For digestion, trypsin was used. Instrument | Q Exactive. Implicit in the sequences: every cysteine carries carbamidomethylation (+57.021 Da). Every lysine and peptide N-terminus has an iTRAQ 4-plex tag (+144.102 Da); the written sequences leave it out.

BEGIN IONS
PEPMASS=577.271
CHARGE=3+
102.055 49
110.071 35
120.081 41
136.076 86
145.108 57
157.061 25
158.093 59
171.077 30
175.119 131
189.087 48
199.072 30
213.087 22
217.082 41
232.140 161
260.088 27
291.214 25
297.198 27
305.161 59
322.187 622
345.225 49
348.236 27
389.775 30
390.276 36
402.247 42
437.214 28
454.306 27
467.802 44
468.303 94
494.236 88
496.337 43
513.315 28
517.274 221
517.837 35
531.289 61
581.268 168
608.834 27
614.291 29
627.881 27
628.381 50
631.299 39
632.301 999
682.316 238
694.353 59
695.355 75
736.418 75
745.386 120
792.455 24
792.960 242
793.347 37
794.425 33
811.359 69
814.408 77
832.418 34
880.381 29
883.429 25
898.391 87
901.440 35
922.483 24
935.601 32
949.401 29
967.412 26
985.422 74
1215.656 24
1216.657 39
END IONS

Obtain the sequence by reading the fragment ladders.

Precursor m/z = 577.271, charge = 3+, neutral mass = 1728.791 Da.

Series: y; read from: C-terminus; start: water plus a proton (19.018):
y1 175.119: +156.101 = R
y2 322.187: +147.068 = F
y3 437.214: +115.027 = D
y4 494.236: +57.022 = G
y5 581.268: +87.032 = S
y6 682.316: +101.048 = T
y7 811.359: +129.043 = E
y8 898.391: +87.032 = S
y9 985.422: +87.031 = S
From the last y ion to the whole peptide (MH+): 744.38 = residues not identified by this step

b series read N-terminus first; origin at a proton (1.007):
b1 232.140: +231.133 = S with the terminal +144.10
b2 345.225: +113.085 = L/I
b3 402.247: +57.022 = G
b4 517.274: +115.027 = D
b5 632.301: +115.027 = D
b6 745.386: +113.085 = L/I
b7 832.418: +87.032 = S

The assignment is SLGDDISSETSGDFR, and calculation gives its mass as 1728.792 Da. The ladders do not distinguish L from I.

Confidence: very high, 99%
Explained peaks:
175.119 → y1 +R
322.187 → y2 +F
437.214 → y3 +D
494.236 → y4 +G
581.268 → y5 +S
682.316 → y6 +T
811.359 → y7 +E
898.391 → y8 +S
985.422 → y9 +S
232.140 → b1 +S
345.225 → b2 +L
402.247 → b3 +G
517.274 → b4 +D
632.301 → b5 +D
745.386 → b6 +I
832.418 → b7 +S
158.093 → y1-NH3
305.161 → y2-NH3
793.347 → y7-H2O
880.381 → y8-H2O
967.412 → y9-H2O
614.291 → b5-H2O
814.408 → b7-H2O
901.440 → b8-H2O
171.077 → int(TS-H2O)
189.087 → int(TS)
199.072 → int(SE-H2O)
217.082 → int(SE)
260.088 → int(SGD)
102.055 → E immonium
120.081 → F immonium
145.108 → tag ion